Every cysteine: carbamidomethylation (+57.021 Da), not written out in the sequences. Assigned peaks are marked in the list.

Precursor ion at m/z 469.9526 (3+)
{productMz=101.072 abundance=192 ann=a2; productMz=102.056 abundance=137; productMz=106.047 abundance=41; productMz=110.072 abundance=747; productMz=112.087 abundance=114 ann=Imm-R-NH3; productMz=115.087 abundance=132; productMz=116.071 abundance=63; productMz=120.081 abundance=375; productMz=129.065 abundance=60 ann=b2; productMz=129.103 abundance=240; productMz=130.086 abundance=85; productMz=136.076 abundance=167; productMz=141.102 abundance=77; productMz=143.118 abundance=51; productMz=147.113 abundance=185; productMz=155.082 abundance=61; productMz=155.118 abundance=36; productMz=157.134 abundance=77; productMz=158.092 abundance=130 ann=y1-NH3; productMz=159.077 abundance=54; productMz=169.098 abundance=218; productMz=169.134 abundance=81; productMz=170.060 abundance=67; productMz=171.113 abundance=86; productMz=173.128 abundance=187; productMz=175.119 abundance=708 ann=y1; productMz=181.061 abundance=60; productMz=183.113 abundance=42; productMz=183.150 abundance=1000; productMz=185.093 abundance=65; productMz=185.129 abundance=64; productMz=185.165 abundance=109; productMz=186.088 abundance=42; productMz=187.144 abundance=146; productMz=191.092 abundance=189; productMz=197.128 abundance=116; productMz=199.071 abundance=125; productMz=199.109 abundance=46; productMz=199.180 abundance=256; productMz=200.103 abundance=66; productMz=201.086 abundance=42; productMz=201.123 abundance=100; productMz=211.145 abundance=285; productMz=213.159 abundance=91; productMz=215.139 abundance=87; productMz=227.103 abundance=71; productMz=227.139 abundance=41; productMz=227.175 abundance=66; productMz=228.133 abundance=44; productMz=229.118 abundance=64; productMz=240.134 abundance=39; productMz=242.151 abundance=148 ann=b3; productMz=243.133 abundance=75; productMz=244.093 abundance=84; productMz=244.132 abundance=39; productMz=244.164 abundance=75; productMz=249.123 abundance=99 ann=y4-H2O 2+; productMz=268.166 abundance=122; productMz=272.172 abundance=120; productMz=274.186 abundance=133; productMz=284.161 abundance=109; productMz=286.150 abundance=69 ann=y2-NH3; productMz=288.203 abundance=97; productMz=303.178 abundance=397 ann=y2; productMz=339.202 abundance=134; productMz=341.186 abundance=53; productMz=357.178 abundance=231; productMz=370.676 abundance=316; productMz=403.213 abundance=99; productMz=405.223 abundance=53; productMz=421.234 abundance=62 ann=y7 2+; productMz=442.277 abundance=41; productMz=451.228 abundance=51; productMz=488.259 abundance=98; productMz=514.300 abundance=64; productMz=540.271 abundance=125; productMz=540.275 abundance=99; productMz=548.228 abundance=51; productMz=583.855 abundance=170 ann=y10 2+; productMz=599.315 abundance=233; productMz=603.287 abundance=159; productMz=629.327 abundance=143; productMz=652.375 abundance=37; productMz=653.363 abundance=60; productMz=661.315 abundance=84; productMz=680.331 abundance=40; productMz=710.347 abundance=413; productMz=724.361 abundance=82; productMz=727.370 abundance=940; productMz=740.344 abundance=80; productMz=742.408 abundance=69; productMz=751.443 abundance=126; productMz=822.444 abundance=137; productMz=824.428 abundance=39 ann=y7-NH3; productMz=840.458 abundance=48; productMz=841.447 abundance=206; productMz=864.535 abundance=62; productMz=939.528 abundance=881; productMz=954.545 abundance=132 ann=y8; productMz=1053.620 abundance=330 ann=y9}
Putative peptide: AGLIVIAVRPDQR (0.99)
Modified residues: none
Molecular formula: C62H110N20O17
Monoisotopic mass: 1406.8358 Da
Precursor mass error: +0.1 ppm
Bonds covered: 7 of 12
Protein: Pyrroline-5-carboxylate reductase (proC2, A0ABY3Z1G9)
Location: 73-85
Organism: Streptomyces rimosus
Precursor neutral mass: 1406.836 Da
Order not shown by the fragments: A1-G2, A7-D11

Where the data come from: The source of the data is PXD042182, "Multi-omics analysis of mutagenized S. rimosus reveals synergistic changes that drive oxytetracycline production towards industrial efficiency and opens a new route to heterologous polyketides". The sample under study is from Streptomyces rimosus subsp. rimosus. Sample details: material: cells. Digestion was done with trypsin. What were the spectra measured on? Q Exactive HF. Fragments with a clear isotope pattern were recalculated as singly charged ions.